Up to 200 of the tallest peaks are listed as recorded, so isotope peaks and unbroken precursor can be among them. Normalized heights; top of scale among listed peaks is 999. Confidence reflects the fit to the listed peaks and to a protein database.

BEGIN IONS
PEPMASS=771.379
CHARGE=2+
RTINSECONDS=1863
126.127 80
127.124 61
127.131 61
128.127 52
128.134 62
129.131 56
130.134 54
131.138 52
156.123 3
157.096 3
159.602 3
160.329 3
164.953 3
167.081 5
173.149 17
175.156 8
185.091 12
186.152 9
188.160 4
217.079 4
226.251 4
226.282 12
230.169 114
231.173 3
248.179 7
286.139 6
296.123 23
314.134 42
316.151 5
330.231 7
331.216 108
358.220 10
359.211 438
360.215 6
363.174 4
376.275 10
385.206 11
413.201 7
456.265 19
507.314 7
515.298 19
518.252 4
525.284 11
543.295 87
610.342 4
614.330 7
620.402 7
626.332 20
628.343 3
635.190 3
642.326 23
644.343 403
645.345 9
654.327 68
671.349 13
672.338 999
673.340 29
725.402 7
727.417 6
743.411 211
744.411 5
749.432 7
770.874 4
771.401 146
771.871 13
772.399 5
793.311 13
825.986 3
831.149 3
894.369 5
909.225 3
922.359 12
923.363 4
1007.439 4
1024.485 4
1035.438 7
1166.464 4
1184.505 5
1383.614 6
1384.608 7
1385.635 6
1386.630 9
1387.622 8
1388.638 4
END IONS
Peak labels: 230.169 -> whole tag; 126.127 -> tag reporter; 128.134 -> tag reporter; 127.124 -> tag reporter; 127.131 -> tag reporter; 129.131 -> tag reporter; 130.134 -> tag reporter; 128.127 -> tag reporter; 131.138 -> tag reporter; 793.311 -> b4; 922.359 -> b5; 376.275 -> y1; 749.432 -> y4; 330.231 -> a1; 507.314 -> y2; 1035.438 -> b6; 620.402 -> y3; 894.369 -> a5; 923.363 -> b5 iso1; 1024.485 -> y6; 1166.464 -> b7; 518.252 -> b2; 231.173 -> whole tag iso1
Candidate sequences:
- [TMT6plex]-QC[Carbamidomethyl]C[Carbamidomethyl]DEIMK[TMT6plex] (90%)
Theoretical neutral mass: 1540.7454 Da; Matched intensity: 19%; Bonds covered: 5 of 7; Taxon: Homo sapiens

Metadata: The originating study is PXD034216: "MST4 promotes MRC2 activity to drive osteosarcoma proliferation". Taxon: Homo sapiens. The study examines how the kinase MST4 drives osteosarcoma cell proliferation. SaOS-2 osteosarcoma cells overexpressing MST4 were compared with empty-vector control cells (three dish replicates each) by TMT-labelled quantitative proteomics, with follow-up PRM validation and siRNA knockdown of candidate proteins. Sample details: strain: SaOS-2; material: osteosarcoma cells; tmt mix: MST4 overexpression and empty vector control, three replicates each. The digesting enzyme was trypsin. How were the spectra acquired? On Orbitrap Fusion, using HCD.